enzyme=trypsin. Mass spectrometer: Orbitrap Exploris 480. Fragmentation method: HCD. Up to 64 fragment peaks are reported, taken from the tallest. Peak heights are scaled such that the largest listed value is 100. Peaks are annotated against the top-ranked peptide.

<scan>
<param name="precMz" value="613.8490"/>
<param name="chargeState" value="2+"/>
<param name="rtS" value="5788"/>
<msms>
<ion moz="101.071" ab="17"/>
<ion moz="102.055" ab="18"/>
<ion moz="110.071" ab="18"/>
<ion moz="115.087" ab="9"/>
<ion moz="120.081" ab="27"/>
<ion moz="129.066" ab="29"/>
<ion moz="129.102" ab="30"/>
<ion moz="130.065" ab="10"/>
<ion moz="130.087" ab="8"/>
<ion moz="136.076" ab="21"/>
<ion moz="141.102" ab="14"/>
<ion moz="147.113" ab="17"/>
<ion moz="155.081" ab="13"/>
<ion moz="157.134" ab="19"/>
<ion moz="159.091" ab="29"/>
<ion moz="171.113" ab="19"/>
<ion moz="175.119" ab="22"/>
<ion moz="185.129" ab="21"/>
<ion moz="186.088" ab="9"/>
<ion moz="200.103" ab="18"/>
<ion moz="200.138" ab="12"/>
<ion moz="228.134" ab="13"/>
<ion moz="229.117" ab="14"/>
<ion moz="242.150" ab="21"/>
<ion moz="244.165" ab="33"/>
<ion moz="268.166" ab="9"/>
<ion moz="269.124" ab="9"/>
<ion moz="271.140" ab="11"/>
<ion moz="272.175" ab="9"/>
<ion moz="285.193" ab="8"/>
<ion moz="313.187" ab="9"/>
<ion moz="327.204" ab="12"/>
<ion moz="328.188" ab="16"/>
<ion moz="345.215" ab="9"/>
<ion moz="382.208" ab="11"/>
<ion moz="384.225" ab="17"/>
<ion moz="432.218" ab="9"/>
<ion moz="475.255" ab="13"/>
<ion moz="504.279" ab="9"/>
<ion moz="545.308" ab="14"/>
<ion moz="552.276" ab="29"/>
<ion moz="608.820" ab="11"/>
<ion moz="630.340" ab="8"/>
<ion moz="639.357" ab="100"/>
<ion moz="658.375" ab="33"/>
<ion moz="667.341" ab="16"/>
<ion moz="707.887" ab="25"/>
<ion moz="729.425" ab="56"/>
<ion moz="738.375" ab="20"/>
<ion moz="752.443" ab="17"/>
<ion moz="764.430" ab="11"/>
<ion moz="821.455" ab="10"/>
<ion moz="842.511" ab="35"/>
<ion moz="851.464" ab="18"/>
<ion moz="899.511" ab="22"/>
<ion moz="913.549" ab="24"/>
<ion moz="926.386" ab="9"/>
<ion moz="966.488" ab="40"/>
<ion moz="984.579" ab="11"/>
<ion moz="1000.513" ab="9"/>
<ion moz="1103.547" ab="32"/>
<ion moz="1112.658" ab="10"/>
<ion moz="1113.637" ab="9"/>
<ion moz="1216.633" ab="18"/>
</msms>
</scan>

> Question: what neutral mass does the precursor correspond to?
It is 1225.683 Da, since (m/z − 1.00728) × 2 gives that value.

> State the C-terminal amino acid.
Arginine, written R.

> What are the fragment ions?
120.081 -> imm. F | 175.119 -> y1 | 200.103 -> int. AGA | 229.117 -> b2 | 271.140 -> int. AGAA | 272.175 -> y2 | 328.188 -> b3 | 475.255 -> b4 | 639.357 -> y7 | 752.443 -> y8 | 899.511 -> y9

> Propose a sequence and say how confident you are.
LDVFLPAGAAPR
Probability correct: 99%
Likely interfering peptide: LGAAALALIEQR, charge 2, m/z 613.37; its peaks: 171.113 -> b2 | 242.150 -> b3 | 313.187 -> b4 | 384.225 -> b5 | 432.218 -> y3 | 545.308 -> y4 | 729.425 -> y6 | 842.511 -> y7 | 913.549 -> y8 | 984.579 -> y9